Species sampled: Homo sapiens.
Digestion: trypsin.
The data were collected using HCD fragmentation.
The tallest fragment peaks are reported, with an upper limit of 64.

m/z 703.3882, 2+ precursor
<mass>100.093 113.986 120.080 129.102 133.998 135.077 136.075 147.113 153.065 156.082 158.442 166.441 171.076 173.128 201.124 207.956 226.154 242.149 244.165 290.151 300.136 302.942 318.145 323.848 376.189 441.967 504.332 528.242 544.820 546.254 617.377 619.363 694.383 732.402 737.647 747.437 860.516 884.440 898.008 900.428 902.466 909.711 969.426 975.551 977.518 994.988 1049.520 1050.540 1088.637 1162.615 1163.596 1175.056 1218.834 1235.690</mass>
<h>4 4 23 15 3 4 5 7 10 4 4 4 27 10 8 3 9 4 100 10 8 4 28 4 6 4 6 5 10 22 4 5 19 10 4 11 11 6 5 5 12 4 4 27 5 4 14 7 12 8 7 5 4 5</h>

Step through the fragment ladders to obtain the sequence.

Neutral precursor mass: 1404.762 Da, from m/z 703.3882 at charge 2+.

y fragments, read from the C-terminus, starting with one water and one proton (19.018):
y1 147.113: +128.095 = K
y2 244.165: +97.052 = P
y ion 747.437: +503.272 = an unresolved gap
y ion 860.516: +113.079 = L/I
y ion 975.551: +115.035 = D
y ion 1088.637: +113.086 = L/I
y ion 1235.690: +147.053 = F
Last y ion to MH+: 170.08 = an unresolved gap

b series, N-terminal residue first, counted from a proton (1.007):
b ion 171.076: +170.069 = an unresolved gap
b ion 318.145: +147.069 = F
b ion 546.254: +228.109 = a gap (could be D + L/I, or E + V, or M + P, in either order)
b ion 902.466: +356.212 = an unresolved gap
b ion 1049.520: +147.054 = F
b ion 1162.615: +113.095 = L/I
Gap from the last b ion to MH+ - H2O: 225.14 = a gap (could be K + P, in either order)

Across the two ladders, b 902.466 to the complement of y 747.437: 243.13 = a gap (could be D + K, or R + S, in either order)

Reading, N- to C-terminus: [170.069 Da]FLDL[243.13 Da]FLPK (unresolved stretches are given as masses). L is written for L/I.

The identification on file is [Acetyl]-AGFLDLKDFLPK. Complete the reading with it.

- [Acetyl]-AG: calculated 170.069, observed 170.069
- KD: calculated 243.122, observed 243.13
The peptide's calculated mass is 1404.765 Da.

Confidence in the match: firm
Labelled peaks: 244.165 -> y2, 318.145 -> b3, 975.551 -> y8, 171.076 -> b2, 120.080 -> imm(F), 546.254 -> b5, 694.383 -> precursor-H2O 2+, 129.102 -> y1-H2O, 1049.520 -> b9, 902.466 -> b8, 1088.637 -> y9, 747.437 -> y6, 860.516 -> y7, 153.065 -> b2-H2O, 290.151 -> a3, 544.820 -> y9 2+, 226.154 -> y2-H2O, 300.136 -> b3-H2O, 1162.615 -> b10, 147.113 -> y1, 884.440 -> b8-H2O, 376.189 -> internal FLD, 1235.690 -> y10, 528.242 -> b5-H2O